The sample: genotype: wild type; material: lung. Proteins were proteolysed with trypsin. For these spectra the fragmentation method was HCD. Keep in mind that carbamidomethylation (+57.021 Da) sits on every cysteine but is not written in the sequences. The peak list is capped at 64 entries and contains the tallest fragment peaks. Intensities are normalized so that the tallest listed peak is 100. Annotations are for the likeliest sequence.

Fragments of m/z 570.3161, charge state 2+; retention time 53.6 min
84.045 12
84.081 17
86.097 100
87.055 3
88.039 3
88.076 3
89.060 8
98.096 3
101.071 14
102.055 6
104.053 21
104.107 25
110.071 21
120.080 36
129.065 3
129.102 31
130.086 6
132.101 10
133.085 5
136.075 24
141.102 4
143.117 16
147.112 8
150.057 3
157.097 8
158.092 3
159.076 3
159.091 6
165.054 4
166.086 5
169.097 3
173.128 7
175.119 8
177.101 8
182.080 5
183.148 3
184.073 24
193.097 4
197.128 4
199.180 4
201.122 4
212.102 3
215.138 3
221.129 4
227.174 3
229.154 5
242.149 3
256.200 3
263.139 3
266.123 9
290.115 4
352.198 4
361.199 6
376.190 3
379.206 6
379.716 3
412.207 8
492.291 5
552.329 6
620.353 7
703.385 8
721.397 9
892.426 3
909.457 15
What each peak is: y1 +L 132.101, b2 +HQ 266.123, b3 +I 379.206, b4 +L 492.291, b5 +Q 620.353, b6 +T 721.397, b6^2+ 361.199, b8 +MG 909.457, b6-H2O 703.385, b6-H2O^2+ 352.198, b8-NH3 892.426, int TMG 290.115, immonium Q-NH3 84.045, immonium L/I 86.097, immonium Q 101.071, immonium M 104.053, immonium H 110.071
Peptide call: HQILQTMGVL
Assignment confidence: 99%
Intensity explained: 42% | Cleavages seen: 7 of 9 | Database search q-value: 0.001 | Precursor neutral mass: 1138.618 Da | Termini: one end was not made by the enzyme | Order taken from the database: H1-Q2, M7-G8